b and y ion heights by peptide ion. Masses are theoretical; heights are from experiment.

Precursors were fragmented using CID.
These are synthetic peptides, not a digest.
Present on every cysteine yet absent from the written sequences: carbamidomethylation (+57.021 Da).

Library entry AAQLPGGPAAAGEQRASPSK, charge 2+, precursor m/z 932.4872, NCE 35
271.14 2 b3
331.20 9 y3
384.22 4 b4
418.23 4 y4
489.27 2 y5
595.32 2 b7
635.33 2 y13²⁺
645.37 3 y6
663.84 4 y14²⁺
692.37 2 b8
740.88 100 y16²⁺
763.41 2 b9
767.39 1 b17²⁺
773.43 10 y7
797.42 24 y17²⁺
815.92 2 b18²⁺
834.45 4 b10
859.43 3 b19²⁺
861.45 5 y18²⁺
896.97 5 y19²⁺
902.47 4 y8
905.48 4 b11
959.49 13 y9
962.51 1 b12
1030.53 14 y10
1091.55 3 b13
1101.56 8 y11
1172.60 2 y12
1219.61 1 b14
1269.65 14 y13
1326.68 6 y14
1375.71 4 b15
1383.70 7 y15
1446.74 7 b16
1480.75 64 y16
1533.78 22 b17
1593.83 2 y17

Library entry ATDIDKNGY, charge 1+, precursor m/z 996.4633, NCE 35
288.12 7 b3
353.15 2 y3
401.20 12 b4
481.24 33 y4
516.23 35 b5
596.27 44 y5
644.33 28 b6
709.35 43 y6
758.37 100 b7
815.39 46 b8
824.38 23 y7
925.43 2 y8

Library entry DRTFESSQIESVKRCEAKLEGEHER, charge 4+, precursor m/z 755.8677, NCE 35
304.16 3 y2
373.18 3 b3
378.67 2 y6²⁺
435.21 8 y7²⁺
441.22 17 y3
499.26 6 y8²⁺
520.25 3 b4
532.75 3 b9²⁺
534.78 23 y9²⁺
547.94 2 y13³⁺
570.26 5 y4
580.97 3 y14³⁺
599.30 2 y10²⁺
608.63 2 b15³⁺
609.98 23 y15³⁺
627.28 52 y5
640.79 3 b11²⁺
649.29 14 b5
651.64 5 b16³⁺
652.99 9 y16³⁺
675.32 5 b17³⁺
679.31 18 y11²⁺
690.33 5 b12²⁺
718.02 100 b18³⁺
733.37 15 y18³⁺
736.33 17 b6
791.39 15 y20³⁺
798.73 42 b20³⁺
817.74 6 b21³⁺
821.41 14 y13²⁺
823.36 11 b7
832.42 5 b14²⁺
834.41 8 y21³⁺
860.75 18 b22³⁺
869.41 58 y7
870.94 21 y14²⁺
883.43 8 y22³⁺
906.44 14 b23³⁺
912.44 3 b15²⁺
914.46 36 y15²⁺
917.11 12 y23³⁺
949.45 39 b24³⁺
951.42 30 b8
969.15 2 y24³⁺
976.96 44 b16²⁺
978.98 50 y16²⁺
997.51 11 y8
1012.48 20 b17²⁺
1035.52 20 y17²⁺
1064.50 8 b9
1068.54 8 y9
1076.53 17 b18²⁺
1099.55 3 y18²⁺
1133.07 2 b19²⁺
1186.58 2 y20²⁺
1193.54 11 b10
1379.64 2 b12

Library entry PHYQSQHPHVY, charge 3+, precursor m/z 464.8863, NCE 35
182.08 25 y1
235.12 40 b2
258.13 2 y4²⁺
281.15 17 y2
307.14 1 b5²⁺
326.66 4 y5²⁺
371.17 67 b6²⁺
390.69 2 y6²⁺
398.18 6 b3
418.21 4 y3
434.21 18 y7²⁺
439.70 27 b7²⁺
498.24 4 y8²⁺
515.26 28 y4
526.24 5 b4
556.75 100 b9²⁺
579.77 77 y9²⁺
606.29 78 b10²⁺
613.27 2 b5
648.30 35 y10²⁺
652.32 5 y5
741.33 21 b6
867.41 4 y7
878.39 8 b7

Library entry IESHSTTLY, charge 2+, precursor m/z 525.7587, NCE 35
182.08 44 y1
243.13 6 b2
295.17 14 y2
361.18 2 y6²⁺
378.68 2 b7²⁺
396.21 2 y3
404.70 3 y7²⁺
435.22 19 b8²⁺
467.22 4 b4
469.22 3 y8²⁺
497.26 2 y4
554.26 2 b5
584.29 1 y5
655.30 5 b6
721.35 1 y6
756.35 27 b7
808.38 11 y7
869.44 100 b8
937.43 1 y8

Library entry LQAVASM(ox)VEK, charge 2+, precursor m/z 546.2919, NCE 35
242.15 30 b2
313.19 18 b3
375.22 2 y3
412.26 9 b4
483.29 4 b5
489.75 5 y9²⁺
522.26 2 y4
609.29 13 y5
680.33 33 y6
779.40 22 y7
816.43 1 b8
850.43 100 y8
945.47 4 b9

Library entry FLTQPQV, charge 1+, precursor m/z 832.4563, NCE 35
261.16 4 b2
343.20 100 y3
362.21 3 b3
471.26 5 y4
490.27 15 b4
572.30 8 y5
587.32 4 b5
715.38 17 b6

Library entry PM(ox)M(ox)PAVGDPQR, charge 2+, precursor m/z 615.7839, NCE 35
245.10 12 b2
392.13 17 b3
400.23 100 y3
493.74 5 y9²⁺
515.26 5 y4
560.22 4 b5
567.26 7 y10²⁺
572.28 21 y5
659.29 14 b6
671.35 6 y6
716.31 1 b7
742.38 3 y7
831.34 63 b8
839.44 44 y8
986.47 18 y9
1056.45 1 b10

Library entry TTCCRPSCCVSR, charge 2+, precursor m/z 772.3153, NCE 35
262.15 3 y2
361.22 3 y3
432.18 2 b7²⁺
511.24 3 y8²⁺
521.25 8 y4
523.16 2 b4
591.25 12 y9²⁺
592.21 5 b9²⁺
641.74 2 b10²⁺
671.27 8 y10²⁺
679.27 32 b5
681.28 10 y5
685.26 2 b11²⁺
721.79 3 y11²⁺
863.35 3 b7
865.37 100 y7
1023.38 5 b8
1183.41 3 b9
1282.48 12 b10
1341.53 3 y10
1369.51 12 b11

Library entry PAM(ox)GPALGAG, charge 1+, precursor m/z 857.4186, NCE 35
316.13 3 b3
373.15 5 b4
470.21 1 b5
485.27 11 y6
541.24 18 b6
542.29 20 y7
654.33 100 b7
689.33 26 y8
711.35 24 b8
760.37 4 y9
782.39 69 b9

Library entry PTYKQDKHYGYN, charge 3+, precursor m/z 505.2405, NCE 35
199.11 3 b2
296.12 3 y2
367.18 6 b6²⁺
391.19 15 y6²⁺
431.23 8 b7²⁺
490.27 33 b4
499.76 73 b8²⁺
516.21 2 y4
576.78 2 y9²⁺
581.29 8 b9²⁺
609.80 10 b10²⁺
653.27 5 y5
658.31 38 y10²⁺
691.33 100 b11²⁺
708.83 39 y11²⁺
733.35 10 b6
781.36 2 y6